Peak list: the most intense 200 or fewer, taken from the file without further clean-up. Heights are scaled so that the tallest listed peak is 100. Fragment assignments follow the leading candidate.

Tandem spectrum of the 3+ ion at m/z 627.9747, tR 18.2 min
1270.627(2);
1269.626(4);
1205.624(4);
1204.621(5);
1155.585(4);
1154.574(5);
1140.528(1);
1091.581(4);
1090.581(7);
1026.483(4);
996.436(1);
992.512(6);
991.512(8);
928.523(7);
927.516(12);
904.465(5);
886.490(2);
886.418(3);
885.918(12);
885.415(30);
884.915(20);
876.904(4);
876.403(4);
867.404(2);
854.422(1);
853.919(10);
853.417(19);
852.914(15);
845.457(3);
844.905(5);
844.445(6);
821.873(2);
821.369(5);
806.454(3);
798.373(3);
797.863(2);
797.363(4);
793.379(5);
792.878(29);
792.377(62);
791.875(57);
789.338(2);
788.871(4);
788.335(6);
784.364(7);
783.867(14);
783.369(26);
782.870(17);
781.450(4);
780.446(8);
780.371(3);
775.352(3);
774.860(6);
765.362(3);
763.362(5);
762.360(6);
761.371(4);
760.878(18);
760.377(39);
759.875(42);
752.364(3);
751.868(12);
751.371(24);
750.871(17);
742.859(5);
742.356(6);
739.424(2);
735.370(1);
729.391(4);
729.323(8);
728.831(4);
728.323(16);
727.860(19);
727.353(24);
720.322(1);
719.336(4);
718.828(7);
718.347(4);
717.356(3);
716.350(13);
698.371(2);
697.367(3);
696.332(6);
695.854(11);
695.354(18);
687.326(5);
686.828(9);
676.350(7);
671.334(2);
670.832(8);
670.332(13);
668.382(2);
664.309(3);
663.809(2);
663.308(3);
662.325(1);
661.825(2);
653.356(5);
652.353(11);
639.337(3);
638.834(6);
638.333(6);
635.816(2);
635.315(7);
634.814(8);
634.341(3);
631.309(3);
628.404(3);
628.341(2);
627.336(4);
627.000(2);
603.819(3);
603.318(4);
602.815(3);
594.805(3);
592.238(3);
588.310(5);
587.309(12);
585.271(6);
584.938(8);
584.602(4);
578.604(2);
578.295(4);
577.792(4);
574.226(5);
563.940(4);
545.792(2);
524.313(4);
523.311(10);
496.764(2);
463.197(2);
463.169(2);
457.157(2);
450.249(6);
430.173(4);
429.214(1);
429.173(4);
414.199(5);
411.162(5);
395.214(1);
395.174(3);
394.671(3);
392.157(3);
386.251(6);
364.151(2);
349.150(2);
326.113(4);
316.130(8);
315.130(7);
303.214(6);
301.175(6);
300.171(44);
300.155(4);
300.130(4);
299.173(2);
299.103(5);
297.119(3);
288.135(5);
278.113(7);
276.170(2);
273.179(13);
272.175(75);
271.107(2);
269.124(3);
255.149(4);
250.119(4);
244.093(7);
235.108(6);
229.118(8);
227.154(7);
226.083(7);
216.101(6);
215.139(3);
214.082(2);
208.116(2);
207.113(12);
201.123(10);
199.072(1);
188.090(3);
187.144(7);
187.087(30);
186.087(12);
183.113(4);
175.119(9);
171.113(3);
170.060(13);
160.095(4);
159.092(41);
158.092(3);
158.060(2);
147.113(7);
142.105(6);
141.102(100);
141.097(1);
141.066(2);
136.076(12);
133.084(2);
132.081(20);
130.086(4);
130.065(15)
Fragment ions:
272.18 → a2
792.38 → y12(2+) 13C
791.88 → y12(2+)
300.17 → b2
759.88 → y12-CH4SO(2+)
159.09 → imm. W
760.38 → y12-CH4SO(2+) 13C
885.42 → y13(2+) 13C
792.88 → y12(2+) 13C2
783.37 → y12-NH3(2+)
727.35 → y11(2+)
884.92 → y13(2+)
727.86 → y11(2+) 13C
853.42 → y13-CH4SO(2+) 13C
760.88 → y12-CH4SO(2+) 13C2
695.35 → y11-CH4SO(2+)
782.87 → y12-H2O(2+)
852.91 → y13-CH4SO(2+)
783.87 → y12-NH3(2+) 13C
273.18 → a2 13C
670.33 → y10(2+)
716.35 → y5
587.31 → y4
927.52 → y7-CH4SO
885.92 → y13(2+) 13C2
136.08 → imm. Y
695.85 → y11-CH4SO(2+) 13C
652.35 → y5-CH4SO
523.31 → y4-CH4SO
853.92 → y13-CH4SO(2+) 13C2
634.81 → y9(2+)
991.51 → y7
670.83 → y10(2+) 13C
780.45 → y6-CH4SO
784.36 → y12-NH3(2+) 13C2
147.11 → y1
315.13 → int(ENA)
635.32 → y9(2+) 13C
928.52 → y7-CH4SO 13C
1090.58 → y8-CH4SO
844.45 → y6
992.51 → y7 13C
301.18 → b2 13C
303.21 → y2
638.33 → y10-CH4SO(2+)
386.25 → y3-CH4SO
450.25 → y3
638.83 → y10-CH4SO(2+) 13C
793.38 → y12(2+) 13C3
1154.57 → y8
1204.62 → y9-CH4SO
653.36 → y5-CH4SO 13C
588.31 → y4 13C
876.90 → y13-NH3(2+) 13C
524.31 → y4-CH4SO 13C
429.17 → int(ENAN)
781.45 → y6-CH4SO 13C
160.10 → imm. W 13C
1155.59 → y8 13C
300.13 → int(NAN)
1205.62 → y9-CH4SO 13C
577.79 → y8(2+)
130.09 → y1-NH3
1091.58 → y8-CH4SO 13C
603.32 → y9-CH4SO(2+) 13C
876.40 → y13-NH3(2+)
718.35 → y11-H2O(2+)
578.30 → y8(2+) 13C
430.17 → int(WEN)
639.34 → y10-CH4SO(2+) 13C2
602.82 → y9-CH4SO(2+)
297.12 → int(ENA-H2O)
717.36 → y5 13C
886.42 → y13(2+) 13C3
603.82 → y9-CH4SO(2+) 13C2
671.33 → y10(2+) 13C2
463.20 → int(NANY)
661.83 → y10-NH3(2+)
349.15 → int(ANY)
635.82 → y9(2+) 13C2
545.79 → y8-CH4SO(2+)
429.21 → b3
662.33 → y10-NH3(2+) 13C
854.42 → y13-CH4SO(2+) 13C3
What it could be:
1) LWENANYFKEHM(ox)RK | very strong
Matched intensity: 59%
Bonds covered: 13 of 13
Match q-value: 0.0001
From protein: 8-amino-7-oxononanoate synthase (COPRO5265_1289, B5Y9Z4)
Order taken from the database: none

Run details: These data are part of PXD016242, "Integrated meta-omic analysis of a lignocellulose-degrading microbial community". Experimental condition: organism: SEM1b microbial consortium (Ruminiclostridium thermocellum, Coprothermobacter proteolyticus, Methanothermobacter thermautotrophicus and others); material: cells from culture; medium: spruce cellulose medium; time: 23 h. The peptides come from proteins digested with trypsin. Run on Q Exactive, fragmented with HCD.